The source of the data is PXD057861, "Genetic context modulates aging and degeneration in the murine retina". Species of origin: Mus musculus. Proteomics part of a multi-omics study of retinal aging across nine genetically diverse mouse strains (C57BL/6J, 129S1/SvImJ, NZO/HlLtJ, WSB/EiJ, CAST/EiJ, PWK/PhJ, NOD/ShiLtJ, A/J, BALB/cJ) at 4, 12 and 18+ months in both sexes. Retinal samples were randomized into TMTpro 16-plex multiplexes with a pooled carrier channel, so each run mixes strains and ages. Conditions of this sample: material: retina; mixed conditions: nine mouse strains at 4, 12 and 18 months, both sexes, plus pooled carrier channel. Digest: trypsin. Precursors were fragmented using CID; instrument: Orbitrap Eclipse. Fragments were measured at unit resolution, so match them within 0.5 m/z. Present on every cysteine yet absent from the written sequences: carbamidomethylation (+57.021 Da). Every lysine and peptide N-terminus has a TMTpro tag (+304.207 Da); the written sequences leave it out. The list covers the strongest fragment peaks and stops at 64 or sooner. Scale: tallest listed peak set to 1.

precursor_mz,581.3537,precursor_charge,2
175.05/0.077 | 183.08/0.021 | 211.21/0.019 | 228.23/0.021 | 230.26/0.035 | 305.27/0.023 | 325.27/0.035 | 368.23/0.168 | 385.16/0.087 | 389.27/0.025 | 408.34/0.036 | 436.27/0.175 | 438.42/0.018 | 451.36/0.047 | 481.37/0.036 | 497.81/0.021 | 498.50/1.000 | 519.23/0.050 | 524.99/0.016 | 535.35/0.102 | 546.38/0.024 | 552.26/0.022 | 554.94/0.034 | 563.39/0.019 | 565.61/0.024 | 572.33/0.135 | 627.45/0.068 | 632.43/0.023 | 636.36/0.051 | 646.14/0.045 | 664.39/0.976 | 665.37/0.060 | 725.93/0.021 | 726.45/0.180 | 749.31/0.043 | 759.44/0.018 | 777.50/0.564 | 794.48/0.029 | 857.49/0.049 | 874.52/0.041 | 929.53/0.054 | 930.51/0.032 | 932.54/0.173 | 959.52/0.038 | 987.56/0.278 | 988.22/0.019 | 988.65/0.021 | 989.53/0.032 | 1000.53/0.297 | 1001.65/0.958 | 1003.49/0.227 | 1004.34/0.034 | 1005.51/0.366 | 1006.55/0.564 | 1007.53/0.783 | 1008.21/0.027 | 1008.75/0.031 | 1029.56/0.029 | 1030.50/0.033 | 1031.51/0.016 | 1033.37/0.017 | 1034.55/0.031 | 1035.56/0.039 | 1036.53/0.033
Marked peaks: {"y1": 175.05, "y3": 385.16, "y4": 498.50, "y5": 627.45, "y6": 726.45, "b1": 436.27, "b2": 535.35, "b3": 664.39, "b4": 777.50, "b5": 874.52, "b6": 987.56, "y3-17": 368.23, "y4-17": 481.37, "b4-18": 759.44, "a1": 408.34, "a3": 636.36, "p-18^2+": 572.33, "b3 isotope": 665.37}
Possible peptides:
- MVELPLR, 0.99
PTMs: only the fixed ones | Chemical formula: C46[13C]7H93N11[15N]2O13S | Precursor error: +1.4 ppm | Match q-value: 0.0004 | Protein match: Transitional endoplasmic reticulum ATPase (Vcp, Q01853) | Residues: 219-225 | Taxon: Mus musculus | Residues whose order the peaks leave open: none